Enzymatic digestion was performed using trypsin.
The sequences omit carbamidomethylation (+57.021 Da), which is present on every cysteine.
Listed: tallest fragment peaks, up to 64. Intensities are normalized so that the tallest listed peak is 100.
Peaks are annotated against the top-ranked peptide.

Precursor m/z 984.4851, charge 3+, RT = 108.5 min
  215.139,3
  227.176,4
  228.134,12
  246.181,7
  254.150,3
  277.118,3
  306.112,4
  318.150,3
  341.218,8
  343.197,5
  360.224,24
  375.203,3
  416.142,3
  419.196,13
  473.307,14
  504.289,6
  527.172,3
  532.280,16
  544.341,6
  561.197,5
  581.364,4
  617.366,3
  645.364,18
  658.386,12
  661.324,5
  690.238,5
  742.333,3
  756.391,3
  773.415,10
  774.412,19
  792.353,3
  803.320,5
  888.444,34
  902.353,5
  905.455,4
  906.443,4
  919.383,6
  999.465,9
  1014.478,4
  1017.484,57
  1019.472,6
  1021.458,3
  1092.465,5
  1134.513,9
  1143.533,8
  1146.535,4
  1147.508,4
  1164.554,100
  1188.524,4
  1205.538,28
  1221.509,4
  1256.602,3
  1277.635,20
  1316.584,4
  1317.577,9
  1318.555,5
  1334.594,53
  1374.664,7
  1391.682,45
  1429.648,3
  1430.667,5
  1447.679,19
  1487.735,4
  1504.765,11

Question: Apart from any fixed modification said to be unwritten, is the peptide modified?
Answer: Yes. Mods: oxidation on M4.

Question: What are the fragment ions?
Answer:
1164.55 → y10
1017.48 → y9
1334.59 → b12
1391.68 → y12
888.44 → y8
360.22 → y3
1277.64 → y11
1447.68 → b13
774.41 → b7
645.36 → b6
532.28 → b5
473.31 → y4
419.20 → b4
228.13 → int(IN)
658.39 → y6
1504.77 → y13
773.42 → y7
1134.51 → b10
1317.58 → b12-NH3
999.47 → y9-H2O
341.22 → int(LIN)
246.18 → y2
1374.66 → y12-NH3
544.34 → y5
343.20 → y3-NH3
1487.74 → y13-NH3
581.36 → b6-CH4SO
1188.52 → b11-NH3
905.46 → b8
306.11 → int(TGM[Oxidation])
1316.58 → b12-H2O
1146.54 → y10-H2O
227.18 → int(LL)
756.39 → b7-H2O
277.12 → int(FE)
215.14 → b2
416.14 → int(DDNA)
254.15 → b3-H2O
318.15 → int(GM[Oxidation]L)
617.37 → a6
375.20 → int(NLF)

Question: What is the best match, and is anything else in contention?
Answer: ITGM[Oxidation]LLEMDNAELINLFEDDNALNVK [0.99]

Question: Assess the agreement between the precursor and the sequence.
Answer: The calculated m/z comes out at 984.4841, for an error of +1.0 ppm.

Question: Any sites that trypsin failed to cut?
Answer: Missed cleavages: none.

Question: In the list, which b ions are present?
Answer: b2, b4, b5, b6, b7, b8, b10, b12 and b13.